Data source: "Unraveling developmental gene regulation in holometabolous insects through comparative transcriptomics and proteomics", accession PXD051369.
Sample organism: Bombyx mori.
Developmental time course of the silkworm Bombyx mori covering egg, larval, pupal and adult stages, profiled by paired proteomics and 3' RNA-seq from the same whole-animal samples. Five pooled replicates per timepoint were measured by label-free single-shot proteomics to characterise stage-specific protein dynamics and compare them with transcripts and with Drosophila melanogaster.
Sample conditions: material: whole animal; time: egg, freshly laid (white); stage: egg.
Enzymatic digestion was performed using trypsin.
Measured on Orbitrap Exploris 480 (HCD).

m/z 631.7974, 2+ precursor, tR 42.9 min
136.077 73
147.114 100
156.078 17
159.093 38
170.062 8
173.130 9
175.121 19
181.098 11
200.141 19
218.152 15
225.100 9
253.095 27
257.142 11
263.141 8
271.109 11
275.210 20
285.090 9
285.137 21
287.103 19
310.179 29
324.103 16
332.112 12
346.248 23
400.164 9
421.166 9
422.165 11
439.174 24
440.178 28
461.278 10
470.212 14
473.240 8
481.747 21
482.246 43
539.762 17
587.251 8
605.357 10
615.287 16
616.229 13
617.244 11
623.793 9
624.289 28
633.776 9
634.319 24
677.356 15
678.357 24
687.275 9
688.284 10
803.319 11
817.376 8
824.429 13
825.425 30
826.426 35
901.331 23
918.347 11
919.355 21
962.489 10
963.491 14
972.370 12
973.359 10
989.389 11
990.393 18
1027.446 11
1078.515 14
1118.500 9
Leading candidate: WDHFTDDAKK (almost certain, 99%)
Formula: C57H79N15O18; Monoisotopic mass: 1261.5728 Da; Error: +5.9 ppm; Cleavages seen: 6 of 9; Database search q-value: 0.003; Protein: Egg-specific protein (693022, Q17219); Measured neutral mass: 1261.580 Da; Specificity: one end was not made by the enzyme
Fragment ions:
136.077 73 ?
147.114 100 y_1
156.078 17 ?
159.093 38 immonium W
170.062 8 ?
173.130 9 ?
175.121 19 ?
181.098 11 ?
200.141 19 ?
218.152 15 ?
225.100 9 ?
253.095 27 ?
257.142 11 ?
263.141 8 ?
271.109 11 ?
275.210 20 y_2
285.090 9 ?
285.137 21 ?
287.103 19 ?
310.179 29 ?
324.103 16 ?
332.112 12 internal TDD
346.248 23 y_3
400.164 9 internal DHF
421.166 9 b_3-H2O
422.165 11 ?
439.174 24 b_3
440.178 28 ?
461.278 10 y_4
470.212 14 ?
473.240 8 ?
481.747 21 ?
482.246 43 ?
539.762 17 ?
587.251 8 ?
605.357 10 ?
615.287 16 ?
616.229 13 ?
617.244 11 ?
623.793 9 ?
624.289 28 ?
633.776 9 ?
634.319 24 ?
677.356 15 y_6
678.357 24 ?
687.275 9 ?
688.284 10 ?
803.319 11 ?
817.376 8 ?
824.429 13 y_7
825.425 30 ?
826.426 35 ?
901.331 23 ?
918.347 11 ?
919.355 21 ?
962.489 10 ?
963.491 14 ?
972.370 12 ?
973.359 10 ?
989.389 11 ?
990.393 18 ?
1027.446 11 ?
1078.515 14 ?
1118.500 9 ?